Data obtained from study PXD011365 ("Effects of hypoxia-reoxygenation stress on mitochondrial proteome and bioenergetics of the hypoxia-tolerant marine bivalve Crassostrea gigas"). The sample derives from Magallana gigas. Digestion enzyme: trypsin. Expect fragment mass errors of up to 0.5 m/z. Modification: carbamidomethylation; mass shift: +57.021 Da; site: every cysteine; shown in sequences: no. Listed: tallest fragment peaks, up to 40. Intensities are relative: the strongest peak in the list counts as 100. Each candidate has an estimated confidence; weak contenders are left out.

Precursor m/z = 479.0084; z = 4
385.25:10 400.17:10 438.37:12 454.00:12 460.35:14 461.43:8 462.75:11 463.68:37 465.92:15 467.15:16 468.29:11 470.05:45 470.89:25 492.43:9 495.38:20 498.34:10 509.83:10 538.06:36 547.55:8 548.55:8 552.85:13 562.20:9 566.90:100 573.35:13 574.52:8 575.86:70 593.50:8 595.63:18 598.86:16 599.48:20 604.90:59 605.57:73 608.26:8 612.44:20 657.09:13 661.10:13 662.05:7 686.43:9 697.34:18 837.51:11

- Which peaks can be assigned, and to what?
  562.20 -> y5, 467.15 -> y8 2+ +IKE, 495.38 -> y9 2+ +G, 552.85 -> y10 2+ +D, 538.06 -> y14 3+, 575.86 -> y15 3+ +L, 604.90 -> y16 3+ +S, 462.75 -> b8 2+, 547.55 -> b10 2+ +GI

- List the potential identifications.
  - TSLHKELDGIKEAGTWK (prob. 0.99)

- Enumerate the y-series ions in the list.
  y5, y8, y9, y10, y14, y15 and y16.

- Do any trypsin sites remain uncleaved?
  The chain stayed uncut after K5 and K11, which makes 2.

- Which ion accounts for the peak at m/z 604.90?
  The signal at m/z 604.90 corresponds to y16 3+, namely the last 16 residues (SLHKELDGIKEAGTWK), charge 3+.

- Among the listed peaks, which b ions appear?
  b8 and b10.